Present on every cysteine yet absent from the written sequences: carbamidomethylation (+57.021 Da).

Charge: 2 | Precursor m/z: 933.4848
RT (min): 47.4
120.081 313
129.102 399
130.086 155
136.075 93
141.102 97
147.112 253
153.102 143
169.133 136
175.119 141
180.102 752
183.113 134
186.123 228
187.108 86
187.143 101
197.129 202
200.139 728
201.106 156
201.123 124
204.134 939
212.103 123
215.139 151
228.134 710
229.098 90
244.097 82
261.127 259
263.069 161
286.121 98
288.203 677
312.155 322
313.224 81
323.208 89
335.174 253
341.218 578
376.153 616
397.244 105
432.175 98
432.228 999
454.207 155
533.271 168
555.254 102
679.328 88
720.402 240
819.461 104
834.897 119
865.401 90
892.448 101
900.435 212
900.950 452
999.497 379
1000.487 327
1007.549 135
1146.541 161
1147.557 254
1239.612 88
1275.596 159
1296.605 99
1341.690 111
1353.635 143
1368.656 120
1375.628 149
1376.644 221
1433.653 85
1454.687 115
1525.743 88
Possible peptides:
#1 NLLATGSSDSSIGLFDLR: 85%
Chemical formula: C80H132N22O29 | Bond coverage: 6 of 17 | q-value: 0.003 | Observed mass: 1864.955 Da | Order not shown by the fragments: N1-L2, A4-D9, S10-I12, G13-D16
Annotated peaks:
- immonium F, 120.081
- y1, 175.119
- a2, 200.139
- b2, 228.134
- y2, 288.203
- a3, 313.224
- b3-18, 323.208
- b3, 341.218
- y4-17, 533.271
- y6, 720.402
- y9, 1007.549
- y15, 1525.743

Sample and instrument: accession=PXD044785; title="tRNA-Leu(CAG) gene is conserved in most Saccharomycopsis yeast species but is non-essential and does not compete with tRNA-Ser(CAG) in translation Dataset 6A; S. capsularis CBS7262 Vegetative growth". Sample source (organism): Saccharomycopsis capsularis. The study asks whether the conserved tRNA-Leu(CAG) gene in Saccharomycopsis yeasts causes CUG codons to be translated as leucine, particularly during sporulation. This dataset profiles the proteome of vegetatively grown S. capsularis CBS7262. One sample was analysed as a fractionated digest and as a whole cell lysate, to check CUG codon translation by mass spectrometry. Sample conditions: strain: CBS7262; material: cells; time: vegetative growth, 3 days; medium: YPD agar. Proteolysis was carried out with trypsin. Instrument and fragmentation method: Q Exactive, HCD.